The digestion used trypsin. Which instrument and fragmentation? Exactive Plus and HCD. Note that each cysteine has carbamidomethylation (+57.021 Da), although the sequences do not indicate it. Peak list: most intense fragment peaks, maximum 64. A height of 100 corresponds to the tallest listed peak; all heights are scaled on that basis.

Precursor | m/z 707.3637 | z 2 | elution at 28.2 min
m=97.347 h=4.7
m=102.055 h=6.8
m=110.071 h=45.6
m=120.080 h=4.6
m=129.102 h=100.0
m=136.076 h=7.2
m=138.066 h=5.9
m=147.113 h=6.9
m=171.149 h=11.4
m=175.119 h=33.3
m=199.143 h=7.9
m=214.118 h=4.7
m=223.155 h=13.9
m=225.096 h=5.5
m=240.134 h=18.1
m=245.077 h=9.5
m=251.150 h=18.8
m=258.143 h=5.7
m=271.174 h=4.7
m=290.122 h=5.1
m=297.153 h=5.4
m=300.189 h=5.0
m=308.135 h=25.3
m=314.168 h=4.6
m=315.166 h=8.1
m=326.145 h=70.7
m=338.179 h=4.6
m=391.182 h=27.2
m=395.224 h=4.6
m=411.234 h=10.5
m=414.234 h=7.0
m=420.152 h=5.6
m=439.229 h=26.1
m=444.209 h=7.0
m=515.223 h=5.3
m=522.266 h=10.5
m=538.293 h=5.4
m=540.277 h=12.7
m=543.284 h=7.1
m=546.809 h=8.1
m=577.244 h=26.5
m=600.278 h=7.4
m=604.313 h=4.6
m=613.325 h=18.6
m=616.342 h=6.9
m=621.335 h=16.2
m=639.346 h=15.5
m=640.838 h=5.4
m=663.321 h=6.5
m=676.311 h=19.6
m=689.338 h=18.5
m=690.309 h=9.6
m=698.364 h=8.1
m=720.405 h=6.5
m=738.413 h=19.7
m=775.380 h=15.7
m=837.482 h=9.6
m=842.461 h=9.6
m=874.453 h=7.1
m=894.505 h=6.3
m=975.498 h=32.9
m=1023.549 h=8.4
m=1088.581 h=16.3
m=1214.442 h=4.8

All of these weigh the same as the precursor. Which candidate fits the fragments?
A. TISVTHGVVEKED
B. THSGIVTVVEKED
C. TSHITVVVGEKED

Candidate C, TSHITVVVGEKED. Matched b and y ions per candidate: 6 for A, 6 for B and 16 for C.

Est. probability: 0.99
Explained peaks: 391.182 y3, 577.244 y5, 676.311 y6, 775.380 y7, 874.453 y8, 975.498 y9, 1088.581 y10, 613.325 y11^2, 326.145 b3, 439.229 b4, 540.277 b5, 639.346 b6, 738.413 b7, 837.482 b8, 894.505 b9, 1023.549 b10, 245.077 y2-H2O, 604.313 y11-H2O^2, 308.135 b3-H2O, 522.266 b5-H2O, 621.335 b6-H2O, 720.405 b7-H2O, 411.234 a4, 698.364 parent-H2O^2, 171.149 internal-VV-CO, 199.143 internal-VV, 223.155 internal-HI-CO, 225.096 internal-SH, 240.134 internal-EK-H2O, 251.150 internal-HI, 258.143 internal-EK, 297.153 internal-GEK-H2O, 300.189 internal-TVV, 315.166 internal-GEK, 338.179 internal-SHI, 414.234 internal-VGEK, 444.209 internal-GEKE, 102.055 imm E, 110.071 imm H